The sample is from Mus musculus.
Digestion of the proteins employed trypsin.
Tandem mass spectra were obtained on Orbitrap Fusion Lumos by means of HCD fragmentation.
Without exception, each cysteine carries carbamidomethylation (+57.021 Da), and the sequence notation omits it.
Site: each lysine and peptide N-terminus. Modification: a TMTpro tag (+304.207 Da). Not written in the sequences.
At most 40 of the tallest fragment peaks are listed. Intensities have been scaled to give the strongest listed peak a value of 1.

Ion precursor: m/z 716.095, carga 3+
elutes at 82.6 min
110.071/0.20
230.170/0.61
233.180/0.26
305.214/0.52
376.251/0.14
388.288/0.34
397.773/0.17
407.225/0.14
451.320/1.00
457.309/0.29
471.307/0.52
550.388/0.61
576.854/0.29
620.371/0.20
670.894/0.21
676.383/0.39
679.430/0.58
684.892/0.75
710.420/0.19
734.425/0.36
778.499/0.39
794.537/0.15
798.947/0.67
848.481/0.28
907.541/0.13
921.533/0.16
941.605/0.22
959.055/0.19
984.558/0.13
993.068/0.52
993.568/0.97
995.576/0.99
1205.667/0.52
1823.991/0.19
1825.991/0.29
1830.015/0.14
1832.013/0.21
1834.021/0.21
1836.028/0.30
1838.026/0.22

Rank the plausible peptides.
GKFPNSEVEVK
Chance of being right: 0.99

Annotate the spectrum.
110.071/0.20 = none
230.170/0.61 = none
233.180/0.26 = none
305.214/0.52 = intact tag
376.251/0.14 = none
388.288/0.34 = none
397.773/0.17 = b2²⁺
407.225/0.14 = none
451.320/1.00 = y1
457.309/0.29 = none
471.307/0.52 = b3²⁺
550.388/0.61 = y2
576.854/0.29 = b5²⁺
620.371/0.20 = b6²⁺
670.894/0.21 = none
676.383/0.39 = b7-NH3²⁺
679.430/0.58 = y3
684.892/0.75 = b7²⁺
710.420/0.19 = precursor-NH3³⁺
734.425/0.36 = b8²⁺
778.499/0.39 = y4
794.537/0.15 = b2
798.947/0.67 = b9²⁺
848.481/0.28 = b10²⁺
907.541/0.13 = y5
921.533/0.16 = none
941.605/0.22 = b3
959.055/0.19 = none
984.558/0.13 = none
993.068/0.52 = none
993.568/0.97 = none
995.576/0.99 = none
1205.667/0.52 = y8
1823.991/0.19 = none
1825.991/0.29 = none
1830.015/0.14 = none
1832.013/0.21 = none
1834.021/0.21 = none
1836.028/0.30 = none
1838.026/0.22 = none